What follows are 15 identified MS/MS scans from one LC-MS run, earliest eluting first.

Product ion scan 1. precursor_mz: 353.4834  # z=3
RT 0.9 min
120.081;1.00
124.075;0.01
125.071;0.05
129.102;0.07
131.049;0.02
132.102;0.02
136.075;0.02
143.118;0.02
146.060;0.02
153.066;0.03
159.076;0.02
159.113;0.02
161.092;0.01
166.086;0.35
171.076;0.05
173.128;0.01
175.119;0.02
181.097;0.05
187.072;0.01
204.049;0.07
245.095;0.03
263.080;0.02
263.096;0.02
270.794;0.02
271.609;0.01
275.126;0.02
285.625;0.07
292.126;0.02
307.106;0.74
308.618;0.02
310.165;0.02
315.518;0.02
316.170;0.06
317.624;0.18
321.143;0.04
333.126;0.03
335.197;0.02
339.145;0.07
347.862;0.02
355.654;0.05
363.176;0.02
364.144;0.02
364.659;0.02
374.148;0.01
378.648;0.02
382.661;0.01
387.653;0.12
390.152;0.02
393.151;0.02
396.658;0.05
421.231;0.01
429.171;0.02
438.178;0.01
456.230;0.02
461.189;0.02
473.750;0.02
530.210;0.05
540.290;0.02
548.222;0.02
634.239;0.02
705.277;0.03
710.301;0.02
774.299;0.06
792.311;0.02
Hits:
1. M[Oxidation]PHHDASTF, secure, 99%
Error: -0.3 ppm; Organism: Homo sapiens; Measured neutral mass: 1057.428 Da
Peak annotations:
120.08	immonium F
166.09	y1+
317.62	b5++
387.65	b7-H2O++
339.15	y6++
774.30	b7-H2O+
396.66	b7++
181.10	b2-CH4SO+
245.10	b2+
705.28	b6+
634.24	b5+
461.19	internal HHDA
792.31	b7+
275.13	internal HH
390.15	internal HHD
364.14	b3-H2O+
159.08	internal AS
308.62	b5-H2O++
438.18	b8-H2O++
187.07	internal DA

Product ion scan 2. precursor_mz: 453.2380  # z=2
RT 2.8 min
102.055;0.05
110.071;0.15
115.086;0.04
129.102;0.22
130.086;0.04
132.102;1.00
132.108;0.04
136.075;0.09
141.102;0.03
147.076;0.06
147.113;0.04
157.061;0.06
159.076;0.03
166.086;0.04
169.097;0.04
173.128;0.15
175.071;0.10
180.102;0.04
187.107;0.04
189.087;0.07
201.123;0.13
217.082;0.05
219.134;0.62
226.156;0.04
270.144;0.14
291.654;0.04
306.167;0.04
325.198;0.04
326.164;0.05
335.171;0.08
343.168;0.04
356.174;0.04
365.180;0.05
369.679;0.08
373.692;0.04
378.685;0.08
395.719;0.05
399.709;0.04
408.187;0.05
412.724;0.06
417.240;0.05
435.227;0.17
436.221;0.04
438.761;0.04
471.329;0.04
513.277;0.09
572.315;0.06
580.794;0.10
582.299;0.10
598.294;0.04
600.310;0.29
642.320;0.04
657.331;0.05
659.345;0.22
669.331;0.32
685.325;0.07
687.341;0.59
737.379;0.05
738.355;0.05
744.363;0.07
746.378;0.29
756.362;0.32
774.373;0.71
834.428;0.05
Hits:
1. APRTSSSSL, secure, 99%
Error: +0.0 ppm; Organism: Homo sapiens; Measured neutral mass: 904.461 Da
Peak annotations:
132.10	y1+
774.37	b8+
219.13	y2+
687.34	b7+
756.36	b8-H2O+
669.33	b7-H2O+
600.31	b6+
746.38	a8+
659.35	a7+
201.12	y2-H2O+
582.30	b6-H2O+
175.07	internal SS
513.28	b5+
335.17	b7-H2O++
378.69	b8-H2O++
189.09	internal TS
157.06	internal SS-H2O
147.08	internal SS-CO
572.32	a6+
834.43	y8+
737.38	y7+
325.20	b3+
291.65	b6-H2O++
169.10	b2+
306.17	y3+
141.10	a2+

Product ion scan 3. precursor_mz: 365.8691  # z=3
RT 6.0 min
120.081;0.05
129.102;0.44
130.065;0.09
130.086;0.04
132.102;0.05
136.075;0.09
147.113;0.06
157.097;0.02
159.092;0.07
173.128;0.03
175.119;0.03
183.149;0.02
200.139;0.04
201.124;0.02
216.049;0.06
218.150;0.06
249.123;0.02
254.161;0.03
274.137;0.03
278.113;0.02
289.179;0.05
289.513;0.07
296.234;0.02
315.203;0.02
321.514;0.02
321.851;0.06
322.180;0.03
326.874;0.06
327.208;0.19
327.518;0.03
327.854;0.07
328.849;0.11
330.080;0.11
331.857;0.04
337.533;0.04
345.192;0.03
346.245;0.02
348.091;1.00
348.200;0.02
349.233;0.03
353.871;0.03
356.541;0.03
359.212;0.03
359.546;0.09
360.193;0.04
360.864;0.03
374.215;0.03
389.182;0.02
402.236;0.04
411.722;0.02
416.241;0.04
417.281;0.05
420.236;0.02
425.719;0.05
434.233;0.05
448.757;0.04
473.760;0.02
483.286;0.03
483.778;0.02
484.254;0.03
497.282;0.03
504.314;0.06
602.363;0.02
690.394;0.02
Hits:
1. KYNWSAKAK, probable, 90%
Error: -1.6 ppm; Organism: Homo sapiens; Measured neutral mass: 1094.585 Da
Peak annotations:
129.10	y1-H2O+
136.08	immonium Y
159.09	immonium W
218.15	y2+
147.11	y1+
504.31	y5+
417.28	y4+
130.09	y1-NH3+
360.19	prec-NH3+++
200.14	y2-H2O+
484.25	y8++
690.39	y6+
346.25	y3+
389.18	b3-NH3+
201.12	y2-NH3+

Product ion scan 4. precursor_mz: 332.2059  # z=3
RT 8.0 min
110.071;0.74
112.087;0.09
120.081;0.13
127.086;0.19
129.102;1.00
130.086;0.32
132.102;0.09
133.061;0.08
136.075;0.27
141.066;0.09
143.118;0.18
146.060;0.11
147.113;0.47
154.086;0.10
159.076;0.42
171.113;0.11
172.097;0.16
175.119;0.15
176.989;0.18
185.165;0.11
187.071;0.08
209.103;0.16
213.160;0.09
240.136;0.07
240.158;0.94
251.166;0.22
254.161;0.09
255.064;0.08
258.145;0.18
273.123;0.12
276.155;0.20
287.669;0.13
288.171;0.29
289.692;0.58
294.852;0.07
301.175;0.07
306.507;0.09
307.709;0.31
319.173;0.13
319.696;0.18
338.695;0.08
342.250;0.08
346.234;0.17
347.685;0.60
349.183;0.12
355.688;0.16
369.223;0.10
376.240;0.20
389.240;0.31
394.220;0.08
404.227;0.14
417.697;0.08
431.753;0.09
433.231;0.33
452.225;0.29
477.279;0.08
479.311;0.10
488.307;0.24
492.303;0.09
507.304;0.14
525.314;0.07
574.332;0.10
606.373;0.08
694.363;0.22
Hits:
1. HAKGIVLEK, secure, 99%
Error: -1.2 ppm; Organism: Homo sapiens; Measured neutral mass: 993.596 Da
Peak annotations:
129.10	y1-H2O+
110.07	immonium H
147.11	y1+
130.09	y1-NH3+
389.24	y3+
488.31	y4+
276.16	y2+
258.15	y2-H2O+
209.10	b2+
507.30	b5+
479.31	a5+
606.37	b6+
394.22	b4+

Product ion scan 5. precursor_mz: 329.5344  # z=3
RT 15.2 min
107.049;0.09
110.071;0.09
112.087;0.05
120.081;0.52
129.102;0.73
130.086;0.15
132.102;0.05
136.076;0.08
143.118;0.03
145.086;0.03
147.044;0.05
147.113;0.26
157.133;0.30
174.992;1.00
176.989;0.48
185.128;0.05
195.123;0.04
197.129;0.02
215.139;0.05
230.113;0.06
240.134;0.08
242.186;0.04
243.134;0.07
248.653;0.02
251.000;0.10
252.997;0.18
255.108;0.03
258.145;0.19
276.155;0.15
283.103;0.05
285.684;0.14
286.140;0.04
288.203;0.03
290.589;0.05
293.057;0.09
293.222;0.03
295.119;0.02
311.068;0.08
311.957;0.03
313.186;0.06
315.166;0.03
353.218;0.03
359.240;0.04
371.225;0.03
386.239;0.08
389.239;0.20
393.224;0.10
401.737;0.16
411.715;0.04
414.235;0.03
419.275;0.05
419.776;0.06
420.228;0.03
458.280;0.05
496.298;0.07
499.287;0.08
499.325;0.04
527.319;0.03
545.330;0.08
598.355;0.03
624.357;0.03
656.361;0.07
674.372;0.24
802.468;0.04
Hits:
1. ALKEGVLEK, secure, 99%
Error: +0.6 ppm; Organism: Homo sapiens; Measured neutral mass: 985.581 Da
Peak annotations:
129.10	y1-H2O+
157.13	a2+
147.11	y1+
674.37	y6+
389.24	y3+
258.15	y2-H2O+
401.74	y7++
130.09	y1-NH3+
276.16	y2+
393.22	y7-NH3++
545.33	y5+
499.29	b5+
656.36	y6-H2O+
458.28	y8++
185.13	b2+
802.47	y7+
286.14	internal EGV
195.12	y3++
598.36	b6+
414.24	internal KEGV
527.32	y5-H2O+
315.17	internal KEG
371.23	y3-H2O+

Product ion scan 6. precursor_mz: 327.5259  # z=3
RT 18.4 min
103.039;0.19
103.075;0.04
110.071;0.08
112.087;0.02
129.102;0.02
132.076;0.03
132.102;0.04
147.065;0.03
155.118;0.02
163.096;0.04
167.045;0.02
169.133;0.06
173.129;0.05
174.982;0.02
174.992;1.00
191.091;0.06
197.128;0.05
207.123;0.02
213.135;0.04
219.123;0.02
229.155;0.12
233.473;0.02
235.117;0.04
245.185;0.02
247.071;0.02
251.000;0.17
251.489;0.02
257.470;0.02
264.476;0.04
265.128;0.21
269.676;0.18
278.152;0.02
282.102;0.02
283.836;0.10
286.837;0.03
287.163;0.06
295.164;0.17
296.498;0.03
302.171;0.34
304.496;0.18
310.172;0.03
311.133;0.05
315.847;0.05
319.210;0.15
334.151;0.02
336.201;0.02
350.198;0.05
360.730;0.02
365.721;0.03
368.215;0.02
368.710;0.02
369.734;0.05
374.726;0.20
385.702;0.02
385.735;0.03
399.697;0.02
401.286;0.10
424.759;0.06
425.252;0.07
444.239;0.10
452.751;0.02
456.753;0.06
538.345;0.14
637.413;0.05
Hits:
1. NQTVHRLL, secure, 99%
Error: -0.5 ppm; Organism: Homo sapiens; Measured neutral mass: 979.556 Da
Peak annotations:
269.68	y4++
319.21	y5++
538.35	y4+
401.29	y3+
110.07	immonium H
425.25	y7-NH3++
424.76	y7-H2O++
369.73	y6++
637.41	y5+
132.10	y1+
360.73	y6-H2O++
245.19	y2+
112.09	immonium R-NH3

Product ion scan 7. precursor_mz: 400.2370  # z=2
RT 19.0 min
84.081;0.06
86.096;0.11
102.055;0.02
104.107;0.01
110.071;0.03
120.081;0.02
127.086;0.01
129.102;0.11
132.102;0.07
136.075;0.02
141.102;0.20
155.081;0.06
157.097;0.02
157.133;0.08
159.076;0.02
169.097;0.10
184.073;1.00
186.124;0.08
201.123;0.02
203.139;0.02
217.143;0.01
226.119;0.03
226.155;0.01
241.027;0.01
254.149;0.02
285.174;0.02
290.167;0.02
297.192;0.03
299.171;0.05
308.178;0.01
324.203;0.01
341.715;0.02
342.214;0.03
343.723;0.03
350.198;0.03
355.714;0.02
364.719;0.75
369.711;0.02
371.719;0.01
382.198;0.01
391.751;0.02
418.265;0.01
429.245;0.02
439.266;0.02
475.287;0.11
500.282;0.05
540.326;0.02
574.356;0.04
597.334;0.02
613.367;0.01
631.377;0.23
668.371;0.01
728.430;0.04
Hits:
1. APGVGKSAL, secure, 99%
Error: -0.6 ppm; Organism: Homo sapiens; Measured neutral mass: 798.459 Da
Peak annotations:
364.72	y8++
631.38	y7+
141.10	a2+
86.10	immonium L/I
475.29	y5+
129.10	internal GV-CO
169.10	b2+
186.12	internal GK
132.10	y1+
84.08	immonium K-NH3
155.08	internal PG
299.17	b7++
728.43	y8+
574.36	y6+
342.21	internal GVGK
226.12	b3+
159.08	internal SA
254.15	internal PGV
597.33	b7+
439.27	internal PGVGK
203.14	y2+
201.12	y4-NH3++
157.10	internal GV
290.17	y3+
355.71	y8-H2O++
613.37	y7-H2O+
127.09	internal PG-CO
418.27	y4+
668.37	b8+

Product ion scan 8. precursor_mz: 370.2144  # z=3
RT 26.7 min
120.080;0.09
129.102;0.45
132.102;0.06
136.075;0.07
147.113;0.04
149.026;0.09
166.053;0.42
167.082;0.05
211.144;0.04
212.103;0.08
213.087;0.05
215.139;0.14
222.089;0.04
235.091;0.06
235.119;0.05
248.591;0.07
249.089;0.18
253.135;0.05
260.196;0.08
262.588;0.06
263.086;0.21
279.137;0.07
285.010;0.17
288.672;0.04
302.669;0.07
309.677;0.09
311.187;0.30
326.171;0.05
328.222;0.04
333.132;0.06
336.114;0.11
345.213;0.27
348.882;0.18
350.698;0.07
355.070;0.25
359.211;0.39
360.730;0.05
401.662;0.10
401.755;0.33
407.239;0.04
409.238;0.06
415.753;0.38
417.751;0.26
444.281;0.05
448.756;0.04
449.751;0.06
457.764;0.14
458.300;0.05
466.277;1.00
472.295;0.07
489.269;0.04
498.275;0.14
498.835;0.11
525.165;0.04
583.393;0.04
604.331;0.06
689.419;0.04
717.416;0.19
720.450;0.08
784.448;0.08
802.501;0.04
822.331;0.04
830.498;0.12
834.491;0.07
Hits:
1. LPNHRVLIM[Oxidation], secure, 99%
Error: -0.8 ppm; Organism: Homo sapiens; Measured neutral mass: 1107.621 Da
Peak annotations:
466.28	y8-CH4SO++
166.05	y1+
359.21	b6++
415.75	b7++
417.75	y7-CH4SO++
717.42	b6+
348.88	prec-CH4SO+++
215.14	y2-CH4SO+
498.28	y8++
830.50	b7+
309.68	b5++
784.45	y6+
720.45	y6-CH4SO+
279.14	y2+
472.30	b8++
834.49	y7-CH4SO+
350.70	b6-NH3++
604.33	internal PNHRV
449.75	y7++
583.39	y5-CH4SO+
407.24	b7-NH3++
802.50	a7+
211.14	b2+
328.22	y3-CH4SO+
689.42	a6+

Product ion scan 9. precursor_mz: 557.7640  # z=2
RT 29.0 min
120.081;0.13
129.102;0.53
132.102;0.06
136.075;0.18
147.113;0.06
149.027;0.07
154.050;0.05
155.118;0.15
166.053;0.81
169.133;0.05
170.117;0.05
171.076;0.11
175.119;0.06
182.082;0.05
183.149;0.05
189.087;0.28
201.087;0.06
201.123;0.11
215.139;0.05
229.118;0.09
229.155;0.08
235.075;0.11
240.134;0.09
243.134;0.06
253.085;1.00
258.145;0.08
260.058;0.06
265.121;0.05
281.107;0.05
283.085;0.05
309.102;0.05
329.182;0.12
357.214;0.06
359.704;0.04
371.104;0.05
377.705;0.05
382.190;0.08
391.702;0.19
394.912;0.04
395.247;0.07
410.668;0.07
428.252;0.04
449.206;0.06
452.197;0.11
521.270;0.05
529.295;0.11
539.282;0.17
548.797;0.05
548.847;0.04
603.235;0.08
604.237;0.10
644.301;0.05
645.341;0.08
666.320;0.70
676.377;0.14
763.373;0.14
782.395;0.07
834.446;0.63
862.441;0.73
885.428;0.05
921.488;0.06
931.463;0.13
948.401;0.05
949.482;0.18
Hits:
1. [Gln->pyro-Glu]-QPVRSDPVSM[Oxidation], probable, 90%
Error: +0.9 ppm; Organism: Homo sapiens; Measured neutral mass: 1113.513 Da
Peak annotations:
253.09	y2+
166.05	y1+
862.44	b8+
666.32	b6+
834.45	a8+
189.09	y2-CH4SO+
949.48	b9+
763.37	b7+
931.46	b9-H2O+
235.08	y2-H2O+
382.19	b7++
449.21	y4+

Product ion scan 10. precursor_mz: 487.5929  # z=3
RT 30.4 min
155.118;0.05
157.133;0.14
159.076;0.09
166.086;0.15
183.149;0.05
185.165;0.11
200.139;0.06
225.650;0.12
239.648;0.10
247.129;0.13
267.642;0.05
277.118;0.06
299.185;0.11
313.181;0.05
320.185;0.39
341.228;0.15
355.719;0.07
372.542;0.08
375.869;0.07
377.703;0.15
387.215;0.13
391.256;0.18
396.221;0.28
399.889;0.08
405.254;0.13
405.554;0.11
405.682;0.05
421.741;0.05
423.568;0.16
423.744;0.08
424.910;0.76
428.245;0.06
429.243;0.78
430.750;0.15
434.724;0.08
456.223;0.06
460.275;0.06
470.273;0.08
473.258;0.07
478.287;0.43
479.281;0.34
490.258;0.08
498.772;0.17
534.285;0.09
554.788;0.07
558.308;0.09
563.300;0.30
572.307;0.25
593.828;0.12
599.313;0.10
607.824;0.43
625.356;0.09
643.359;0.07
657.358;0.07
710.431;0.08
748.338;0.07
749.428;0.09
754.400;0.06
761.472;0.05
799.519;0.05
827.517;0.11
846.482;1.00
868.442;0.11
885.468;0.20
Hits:
1. AIRHFENKFAVE, secure, 99%
Error: -0.2 ppm; Organism: Homo sapiens; Measured neutral mass: 1459.757 Da
Peak annotations:
478.29	b4+
607.82	b10++
563.30	b9-H2O++
572.31	b9++
498.77	b8++
341.23	b3+
377.70	b6++
157.13	a2+
247.13	y2+
868.44	b7+
599.31	b10-NH3++
239.65	b4++
625.36	b5+
490.26	b8-NH3++
434.72	b7++
657.36	b11++
754.40	b6+
460.28	b4-H2O+
313.18	b5++

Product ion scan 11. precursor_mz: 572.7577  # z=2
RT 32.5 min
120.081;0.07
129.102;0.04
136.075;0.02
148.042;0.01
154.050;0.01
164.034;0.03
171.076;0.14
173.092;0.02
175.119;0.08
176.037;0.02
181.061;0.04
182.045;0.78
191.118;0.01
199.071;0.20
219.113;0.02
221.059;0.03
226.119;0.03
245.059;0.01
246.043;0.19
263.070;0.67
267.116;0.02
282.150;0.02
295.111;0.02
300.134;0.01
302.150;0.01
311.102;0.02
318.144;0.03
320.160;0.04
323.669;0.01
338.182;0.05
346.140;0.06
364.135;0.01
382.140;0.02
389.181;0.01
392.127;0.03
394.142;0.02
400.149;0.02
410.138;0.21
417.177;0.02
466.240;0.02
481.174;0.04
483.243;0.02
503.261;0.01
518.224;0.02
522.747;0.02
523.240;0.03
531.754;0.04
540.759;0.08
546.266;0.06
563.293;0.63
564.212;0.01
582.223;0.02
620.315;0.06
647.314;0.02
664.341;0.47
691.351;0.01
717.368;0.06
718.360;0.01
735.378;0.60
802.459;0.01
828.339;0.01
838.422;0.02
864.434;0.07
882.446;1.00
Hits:
1. DM[Oxidation]FATPQYR, secure, 99%
Error: -0.9 ppm; Organism: Homo sapiens; Measured neutral mass: 1143.501 Da
Peak annotations:
882.45	y7+
263.07	b2+
563.29	y4+
735.38	y6+
664.34	y5+
410.14	b3+
199.07	b2-CH4SO+
175.12	y1+
540.76	prec-CH4SO++
120.08	immonium F
864.43	y7-H2O+
346.14	b3-CH4SO+
546.27	y4-NH3+
717.37	y6-H2O+
338.18	y2+
481.17	b4+
320.16	internal FAT
226.12	internal PQ
392.13	b3-H2O+
282.15	y4++
466.24	y3+
219.11	internal FA
647.31	y5-NH3+
267.12	internal M[Oxidation]F-CO
382.14	a3+
295.11	internal M[Oxidation]F
417.18	b4-CH4SO+
136.08	immonium Y
518.22	b5-CH4SO+
582.22	b5+
173.09	internal AT
389.18	internal PQY
564.21	b5-H2O+
302.15	internal FAT-H2O
245.06	b2-H2O+
323.67	y5-H2O++
191.12	internal FA-CO

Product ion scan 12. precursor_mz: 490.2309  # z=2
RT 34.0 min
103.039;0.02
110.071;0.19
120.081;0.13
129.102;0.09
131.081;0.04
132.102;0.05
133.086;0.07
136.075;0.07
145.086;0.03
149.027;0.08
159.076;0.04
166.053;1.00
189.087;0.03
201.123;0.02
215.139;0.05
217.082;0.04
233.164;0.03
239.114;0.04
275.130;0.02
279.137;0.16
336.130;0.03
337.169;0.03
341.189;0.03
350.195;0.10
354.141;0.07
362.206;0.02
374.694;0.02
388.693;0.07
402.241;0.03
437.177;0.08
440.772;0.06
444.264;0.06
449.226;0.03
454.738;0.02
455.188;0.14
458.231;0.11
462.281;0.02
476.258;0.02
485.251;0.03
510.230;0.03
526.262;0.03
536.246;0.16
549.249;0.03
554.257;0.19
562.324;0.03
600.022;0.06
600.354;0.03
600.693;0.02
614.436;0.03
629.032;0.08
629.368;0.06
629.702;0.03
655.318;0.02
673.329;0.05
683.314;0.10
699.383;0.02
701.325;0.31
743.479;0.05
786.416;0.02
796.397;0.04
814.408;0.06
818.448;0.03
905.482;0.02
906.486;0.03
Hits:
1. SEHTVFIM[Oxidation], secure, 99%
Error: -0.8 ppm; Organism: Homo sapiens; Measured neutral mass: 978.447 Da
Peak annotations:
166.05	y1+
701.33	b6+
554.26	b5+
110.07	immonium H
279.14	y2+
536.25	b5-H2O+
455.19	b4+
120.08	immonium F
458.23	prec-CH4SO++
683.31	b6-H2O+
437.18	b4-H2O+
354.14	b3+
814.41	b7+
673.33	a6+
215.14	y2-CH4SO+
796.40	b7-H2O+
217.08	b2+
239.11	internal HT
189.09	a2+
562.32	y5-CH4SO+
336.13	b3-H2O+
485.25	internal HTVF
526.26	a5+
201.12	internal TV
786.42	a7+
699.38	y6-CH4SO+
362.21	y3-CH4SO+

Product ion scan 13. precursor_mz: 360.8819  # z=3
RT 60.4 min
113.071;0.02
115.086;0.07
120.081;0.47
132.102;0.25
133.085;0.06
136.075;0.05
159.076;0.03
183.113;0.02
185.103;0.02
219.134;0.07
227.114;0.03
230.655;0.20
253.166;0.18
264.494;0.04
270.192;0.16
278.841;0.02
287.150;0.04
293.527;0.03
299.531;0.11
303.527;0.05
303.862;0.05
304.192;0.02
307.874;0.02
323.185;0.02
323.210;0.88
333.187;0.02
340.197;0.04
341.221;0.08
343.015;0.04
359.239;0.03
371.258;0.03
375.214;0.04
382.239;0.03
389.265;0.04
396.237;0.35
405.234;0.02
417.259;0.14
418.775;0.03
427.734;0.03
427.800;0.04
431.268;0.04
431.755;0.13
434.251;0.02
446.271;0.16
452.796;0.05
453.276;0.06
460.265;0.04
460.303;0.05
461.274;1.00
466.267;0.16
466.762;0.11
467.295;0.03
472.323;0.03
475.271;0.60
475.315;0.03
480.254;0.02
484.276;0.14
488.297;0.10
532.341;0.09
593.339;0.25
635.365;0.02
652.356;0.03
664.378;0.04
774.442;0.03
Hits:
1. LRFAFRASL, secure, 99%
Error: -0.1 ppm; Organism: Homo sapiens; Measured neutral mass: 1079.624 Da
Peak annotations:
475.27	b8++
120.08	immonium F
396.24	b6++
132.10	y1+
593.34	y5+
253.17	b2-NH3+
270.19	b2+
446.27	y4+
466.27	b8-H2O++
417.26	b3+
484.28	y8++
431.76	b7++
466.76	b8-NH3++
488.30	b4+
219.13	y2+
460.30	a4+
389.27	a3+
664.38	y6+
375.21	internal RFA
159.08	internal AS
774.44	b6-NH3+
635.37	b5+
323.19	y8+++

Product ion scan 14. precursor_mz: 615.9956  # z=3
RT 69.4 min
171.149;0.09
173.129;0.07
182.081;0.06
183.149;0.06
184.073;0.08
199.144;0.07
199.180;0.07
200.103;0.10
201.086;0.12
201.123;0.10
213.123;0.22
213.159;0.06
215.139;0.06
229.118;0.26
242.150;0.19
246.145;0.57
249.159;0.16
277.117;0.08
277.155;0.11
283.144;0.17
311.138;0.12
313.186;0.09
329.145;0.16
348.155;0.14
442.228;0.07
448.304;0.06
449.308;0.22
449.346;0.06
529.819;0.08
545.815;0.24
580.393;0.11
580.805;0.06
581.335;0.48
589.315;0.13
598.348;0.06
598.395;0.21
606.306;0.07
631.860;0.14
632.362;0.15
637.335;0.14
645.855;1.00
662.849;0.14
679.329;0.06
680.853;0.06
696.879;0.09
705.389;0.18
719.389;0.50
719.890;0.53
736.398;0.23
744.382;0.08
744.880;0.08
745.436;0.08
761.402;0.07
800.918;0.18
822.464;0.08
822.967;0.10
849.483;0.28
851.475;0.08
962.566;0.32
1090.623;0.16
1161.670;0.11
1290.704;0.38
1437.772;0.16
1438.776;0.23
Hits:
1. IKEEHVIIQAEFYLN, secure, 99%
Error: -1.2 ppm; Organism: Homo sapiens; Measured neutral mass: 1844.965 Da
Peak annotations:
645.86	b11++
246.15	y2+
719.89	b12++ M+1
719.39	b12++
581.34	b10++
1290.70	b11+
962.57	b8+
849.48	b7+
229.12	y2-NH3+
545.82	b9++
736.40	b6+
1438.78	b12+ M+1
242.15	internal IQ
800.92	b13++
283.14	internal FY-CO
1437.77	b12+
249.16	internal YL-CO
1090.62	b9+
329.15	internal QAE
348.16	internal AEF
637.34	b5+
201.09	internal AE
311.14	internal FY
277.16	internal YL
1161.67	b10+
200.10	internal QA
313.19	internal IQA
277.12	internal EF
442.23	internal IQAE
213.16	internal VI

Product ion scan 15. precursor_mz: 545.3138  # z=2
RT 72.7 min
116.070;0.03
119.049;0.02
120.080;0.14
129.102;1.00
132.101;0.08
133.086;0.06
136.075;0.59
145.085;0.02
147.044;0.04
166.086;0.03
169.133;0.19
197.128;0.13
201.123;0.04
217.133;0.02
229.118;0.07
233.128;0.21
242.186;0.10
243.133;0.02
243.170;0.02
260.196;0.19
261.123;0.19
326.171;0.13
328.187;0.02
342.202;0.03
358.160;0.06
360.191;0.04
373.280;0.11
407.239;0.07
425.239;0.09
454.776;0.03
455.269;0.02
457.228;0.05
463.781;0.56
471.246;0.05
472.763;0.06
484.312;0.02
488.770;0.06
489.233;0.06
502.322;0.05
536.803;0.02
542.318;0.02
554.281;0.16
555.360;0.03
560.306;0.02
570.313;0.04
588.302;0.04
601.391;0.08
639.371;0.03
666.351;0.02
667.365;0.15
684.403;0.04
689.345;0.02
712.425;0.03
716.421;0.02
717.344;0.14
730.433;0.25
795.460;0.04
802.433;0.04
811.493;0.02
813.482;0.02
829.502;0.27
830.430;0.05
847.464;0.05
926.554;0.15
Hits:
1. YPVEVELKL, secure, 99%
Error: +1.2 ppm; Organism: Homo sapiens; Measured neutral mass: 1088.613 Da
Peak annotations:
136.08	immonium Y
463.78	y8++
829.50	y7+
730.43	y6+
233.13	a2+
169.13	internal PV-CO
260.20	y2+
261.12	b2+
554.28	internal PVEVE
667.37	internal PVEVEL
926.55	y8+
717.34	b6+
197.13	internal PV
326.17	internal PVE
373.28	y3+
242.19	y2-H2O+
425.24	internal PVEV
132.10	y1+
601.39	y5+
229.12	internal VE
358.16	internal EVE
489.23	b4+
830.43	b7+
471.25	internal EVEL
457.23	internal VEVE
502.32	y4+
802.43	a7+
360.19	b3+
588.30	b5+
201.12	internal VE-CO
712.43	y6-H2O+
454.78	y8-H2O++
342.20	internal VEL
243.17	y2-NH3+
328.19	internal VEV
243.13	internal EL
560.31	a5+
689.35	a6+
455.27	y8-NH3++
536.80	prec-NH3++
484.31	y4-H2O+
811.49	y7-H2O+

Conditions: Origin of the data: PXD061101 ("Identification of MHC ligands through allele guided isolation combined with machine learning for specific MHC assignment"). The sample was sourced from Homo sapiens. The study tests how the acetonitrile concentration used to elute MHC class I ligands from C18 cartridges changes which ligands are recovered, including modified peptides and allele-specific ligands. Immunoprecipitated MHC eluates from one cell line lysate were split and eluted with 5%, 20%, 35%, 50% acetonitrile or a sequential mix. The data also support a new MHC class I ligand prediction algorithm. W6/32 immunoprecipitation of MHC class I from CHAPS lysates, TFA elution, split onto C18 Sep-Pak with 5/20/35/50% ACN or sequential elution, C18 desalting; nanoLC (EASY-nLC 1200, C18-AQ, 44 min) on Orbitrap Exploris 480 / Q Exactive, DDA. Enzyme: none (no digestion step). The peptide ions were fragmented by HCD.